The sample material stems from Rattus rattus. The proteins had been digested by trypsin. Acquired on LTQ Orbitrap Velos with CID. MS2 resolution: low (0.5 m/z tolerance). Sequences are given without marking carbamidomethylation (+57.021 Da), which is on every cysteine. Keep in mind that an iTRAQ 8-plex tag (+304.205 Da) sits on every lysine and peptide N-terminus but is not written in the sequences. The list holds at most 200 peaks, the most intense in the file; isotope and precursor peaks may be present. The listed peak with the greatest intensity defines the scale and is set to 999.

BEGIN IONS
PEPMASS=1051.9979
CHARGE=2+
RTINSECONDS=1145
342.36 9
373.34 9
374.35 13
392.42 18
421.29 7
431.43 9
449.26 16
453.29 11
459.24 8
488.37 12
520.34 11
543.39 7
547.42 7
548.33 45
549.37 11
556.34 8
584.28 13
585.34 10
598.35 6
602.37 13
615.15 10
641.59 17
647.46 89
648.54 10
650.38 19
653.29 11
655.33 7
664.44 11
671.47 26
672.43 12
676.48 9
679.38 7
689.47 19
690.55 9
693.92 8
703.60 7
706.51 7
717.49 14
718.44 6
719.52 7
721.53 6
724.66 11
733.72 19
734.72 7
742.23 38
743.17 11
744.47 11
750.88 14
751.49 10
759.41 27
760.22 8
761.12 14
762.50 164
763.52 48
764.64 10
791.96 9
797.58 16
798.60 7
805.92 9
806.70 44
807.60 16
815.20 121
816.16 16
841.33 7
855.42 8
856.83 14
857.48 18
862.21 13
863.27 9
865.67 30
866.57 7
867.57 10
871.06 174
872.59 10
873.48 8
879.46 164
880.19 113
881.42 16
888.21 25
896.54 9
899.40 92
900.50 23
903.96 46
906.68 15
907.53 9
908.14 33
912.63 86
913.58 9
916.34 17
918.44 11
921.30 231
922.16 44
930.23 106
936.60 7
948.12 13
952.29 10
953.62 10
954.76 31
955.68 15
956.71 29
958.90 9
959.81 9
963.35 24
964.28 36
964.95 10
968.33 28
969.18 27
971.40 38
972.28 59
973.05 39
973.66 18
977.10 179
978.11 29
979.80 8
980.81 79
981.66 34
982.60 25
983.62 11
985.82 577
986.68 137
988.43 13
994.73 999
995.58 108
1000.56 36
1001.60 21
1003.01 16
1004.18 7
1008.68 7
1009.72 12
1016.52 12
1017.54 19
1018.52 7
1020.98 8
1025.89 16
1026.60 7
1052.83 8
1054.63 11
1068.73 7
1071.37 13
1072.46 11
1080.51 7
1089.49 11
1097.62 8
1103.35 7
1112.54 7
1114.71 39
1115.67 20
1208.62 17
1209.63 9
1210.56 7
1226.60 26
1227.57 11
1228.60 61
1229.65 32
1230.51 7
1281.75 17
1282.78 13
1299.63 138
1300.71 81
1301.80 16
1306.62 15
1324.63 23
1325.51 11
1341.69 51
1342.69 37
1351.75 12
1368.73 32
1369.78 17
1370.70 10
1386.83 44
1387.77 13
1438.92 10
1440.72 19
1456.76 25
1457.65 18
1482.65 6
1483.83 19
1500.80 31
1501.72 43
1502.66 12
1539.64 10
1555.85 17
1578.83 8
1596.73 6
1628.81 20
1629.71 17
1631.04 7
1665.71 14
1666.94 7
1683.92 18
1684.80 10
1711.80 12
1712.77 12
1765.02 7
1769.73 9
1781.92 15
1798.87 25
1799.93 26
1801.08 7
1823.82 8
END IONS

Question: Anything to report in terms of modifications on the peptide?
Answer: The answer is no.

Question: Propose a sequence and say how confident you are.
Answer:
1) SGVVDHTNNASNQETEP, confident, 99%

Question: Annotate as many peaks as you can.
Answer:
- 1341.69: y(12)
- 671.47: y(12)++
- 1456.76: y(13)
- 548.33: b(3)
- 647.46: b(4)
- 762.50: b(5)
- 899.40: b(6)
- 1000.56: b(7)
- 1114.71: b(8)
- 1228.60: b(9)
- 1299.63: b(10)
- 1386.83: b(11)
- 1500.80: b(12)
- 815.20: b(13)++
- 879.46: b(14)++
- 930.23: b(15)++
- 994.73: b(16)++
- 971.40: y(9)-H2O
- 1324.63: y(12)-NH3
- 1368.73: b(11)-H2O
- 549.37: b(3) 13C
- 648.54: b(4) 13C
- 763.52: b(5) 13C
- 900.50: b(6) 13C
- 1001.60: b(7) 13C
- 1115.67: b(8) 13C
- 1229.65: b(9) 13C
- 1300.71: b(10) 13C
- 1325.51: y(12)-NH3 13C
- 1342.69: y(12) 13C
- 1369.78: b(11)-H2O 13C
- 1387.77: b(11) 13C
- 1457.65: y(13) 13C

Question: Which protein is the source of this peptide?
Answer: DNA helicase B (Helb, D4AAN8, Rattus norvegicus), residues 1071 to 1087.

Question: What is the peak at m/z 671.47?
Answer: The ion at m/z 671.47 is y(12)++, corresponding to the last 12 residues (HTNNASNQETEP), charge 2+.

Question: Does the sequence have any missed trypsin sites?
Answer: Zero.